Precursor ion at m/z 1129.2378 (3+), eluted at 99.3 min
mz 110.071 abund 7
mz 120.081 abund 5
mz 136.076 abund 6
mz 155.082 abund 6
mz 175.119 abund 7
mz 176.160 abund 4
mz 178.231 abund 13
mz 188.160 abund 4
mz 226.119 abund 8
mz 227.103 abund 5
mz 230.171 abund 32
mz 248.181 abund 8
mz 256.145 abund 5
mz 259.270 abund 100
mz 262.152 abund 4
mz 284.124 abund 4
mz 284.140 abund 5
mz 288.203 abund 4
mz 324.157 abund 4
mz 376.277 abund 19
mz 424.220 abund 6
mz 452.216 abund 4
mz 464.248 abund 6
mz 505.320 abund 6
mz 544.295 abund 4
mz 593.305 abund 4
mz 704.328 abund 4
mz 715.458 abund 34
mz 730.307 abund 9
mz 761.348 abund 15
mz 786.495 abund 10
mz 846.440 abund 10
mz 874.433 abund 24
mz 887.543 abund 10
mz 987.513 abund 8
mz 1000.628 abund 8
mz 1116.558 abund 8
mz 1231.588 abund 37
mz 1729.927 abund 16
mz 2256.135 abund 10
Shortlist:
- [+229.1629]-ANEC[+57.0215]GILEDPWAAPPEGAYDLTAPLEK[+229.1629], 99%
PTMs: a TMT 6/10/11-plex tag on the N-terminus, carbamidomethylation on C4 and a TMT 6/10/11-plex tag on K27 | Calculated monoisotopic mass: 3384.6954 Da | Error: -1.1 ppm | Share of listed intensity explained: 58% | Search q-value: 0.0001 | Protein's organism: Bacillus subtilis | Stretches of unproven order: A1-E3, P10-A13, P14-D20, P24-L25
Peak identities: 376.277 y1, 505.320 y2, 715.458 y4, 786.495 y5, 887.543 y6, 1000.628 y7, 1729.927 y14, 544.295 b3, 704.328 b4, 761.348 b5, 874.433 b6, 987.513 b7, 1116.558 b8, 1231.588 b9, 846.440 a6, 227.103 internal PE, 256.145 internal PW-CO, 284.124 internal PEG, 284.140 internal PW, 324.157 internal PPE, 452.216 internal PPEGA, 136.076 immonium Y, 230.171 tag ion

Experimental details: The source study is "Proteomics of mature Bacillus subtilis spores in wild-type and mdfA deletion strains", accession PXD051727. Source organism: Bacillus subtilis PY79. The sample: strain: PY79; material: mature spores; extract: high pH reversed-phase peptide fraction; fraction: 3. For digestion, trypsin was used. Measured on Orbitrap Fusion.